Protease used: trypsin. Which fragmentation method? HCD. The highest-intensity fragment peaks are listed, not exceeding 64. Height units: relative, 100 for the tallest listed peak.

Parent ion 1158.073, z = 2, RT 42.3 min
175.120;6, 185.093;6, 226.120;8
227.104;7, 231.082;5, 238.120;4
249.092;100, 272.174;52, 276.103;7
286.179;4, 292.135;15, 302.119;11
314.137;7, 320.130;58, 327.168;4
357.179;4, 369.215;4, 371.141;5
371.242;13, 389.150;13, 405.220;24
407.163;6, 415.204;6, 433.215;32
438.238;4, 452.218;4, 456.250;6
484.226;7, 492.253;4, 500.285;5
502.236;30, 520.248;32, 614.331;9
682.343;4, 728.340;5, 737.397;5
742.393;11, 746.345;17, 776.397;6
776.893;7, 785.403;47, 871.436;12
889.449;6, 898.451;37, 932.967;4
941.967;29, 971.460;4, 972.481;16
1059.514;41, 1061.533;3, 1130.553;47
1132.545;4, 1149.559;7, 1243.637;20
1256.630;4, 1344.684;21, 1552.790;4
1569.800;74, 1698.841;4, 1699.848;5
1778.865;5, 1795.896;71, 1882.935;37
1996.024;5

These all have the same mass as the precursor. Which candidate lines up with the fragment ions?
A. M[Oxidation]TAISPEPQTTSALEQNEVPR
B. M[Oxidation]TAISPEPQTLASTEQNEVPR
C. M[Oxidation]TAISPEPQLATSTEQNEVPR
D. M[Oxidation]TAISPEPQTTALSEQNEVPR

The peptide is M[Oxidation]TAISPEPQTLASTEQNEVPR (B). Ion types: b and y; matched: 23 for A, 27 for B, 25 for C and 23 for D.

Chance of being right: 99%
Peak identities:
175.120,y1
185.093,b2-CH4SO
226.120,PQ internal
227.104,PE internal
231.082,b2-H2O
249.092,b2
272.174,y2
286.179,TAI internal
292.135,a3
302.119,b3-H2O
314.137,SPE internal
320.130,b3
327.168,PQT internal
369.215,b4-CH4SO
371.242,y3
405.220,a4
415.204,b4-H2O
433.215,b4
452.218,PEPQ internal
456.250,b5-CH4SO
492.253,a5
500.285,y4
502.236,b5-H2O
520.248,b5
614.331,y5
682.343,b7-CH4SO
728.340,b7-H2O
742.393,y6
746.345,b7
776.397,y14-H2O++
776.893,y14-NH3++
785.403,y14++
871.436,y7
889.449,y16-H2O++
898.451,y16++
932.967,y17-H2O++
941.967,y17++
971.460,b9
972.481,y8
1059.514,y9
1130.553,y10
1149.559,parent-NH3++
1243.637,y11
1256.630,b12
1344.684,y12
1569.800,y14
1698.841,y15
1699.848,y15 isotope
1778.865,y16-NH3
1795.896,y16
1882.935,y17
1996.024,y18